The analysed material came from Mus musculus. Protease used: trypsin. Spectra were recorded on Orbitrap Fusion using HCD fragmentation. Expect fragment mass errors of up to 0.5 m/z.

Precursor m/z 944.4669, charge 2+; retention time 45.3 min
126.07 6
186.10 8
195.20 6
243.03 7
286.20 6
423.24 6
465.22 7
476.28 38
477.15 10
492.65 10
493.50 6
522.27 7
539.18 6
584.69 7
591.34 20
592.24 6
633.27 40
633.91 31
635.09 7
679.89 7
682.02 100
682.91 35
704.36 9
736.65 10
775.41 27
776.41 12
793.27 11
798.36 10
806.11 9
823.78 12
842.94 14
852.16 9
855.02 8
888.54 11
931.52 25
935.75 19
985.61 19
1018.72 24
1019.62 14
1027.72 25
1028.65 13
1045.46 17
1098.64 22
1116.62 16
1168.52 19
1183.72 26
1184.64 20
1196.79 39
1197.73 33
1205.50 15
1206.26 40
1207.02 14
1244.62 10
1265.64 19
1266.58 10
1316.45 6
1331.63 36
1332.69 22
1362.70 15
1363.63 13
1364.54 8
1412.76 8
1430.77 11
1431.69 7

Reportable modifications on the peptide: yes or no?
No reportable modification.

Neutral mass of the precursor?
The value is 1886.919 Da, the product of (m/z − 1.00728) and 2.

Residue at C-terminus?
Lysine (K).

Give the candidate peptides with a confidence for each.
GQGAGSVSQANGVAIDPTMK [99%]

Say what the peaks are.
{"476.28": "y4+", "591.34": "y5+", "704.36": "y6+", "775.41": "y7+", "931.52": "y9+", "1045.46": "y10+", "1116.62": "y11+", "1244.62": "y12+", "1331.63": "y13+", "1430.77": "y14+", "823.78": "y17++", "852.16": "y18++", "186.10": "b2+", "243.03": "b3+", "1098.64": "y11-H2O+", "842.94": "y18-H2O++", "539.18": "b7-H2O+", "286.20": "a4+", "935.75": "prec-H2O++", "477.15": "y4+ M+1", "592.24": "y5+ M+1", "776.41": "y7+ M+1", "1332.69": "y13+ M+1", "1431.69": "y14+ M+1"}

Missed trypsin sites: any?
The peptide contains none.

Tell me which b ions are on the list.
b2 and b3.

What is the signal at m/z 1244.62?
For m/z 1244.62, the assignment is y12+: the last 12 residues (QANGVAIDPTMK), charge 1+.

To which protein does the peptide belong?
Nitric oxide synthase 1 (Nos1, Q9Z0J4), residues 166 to 185 (other genes whose proteins hold it: 1).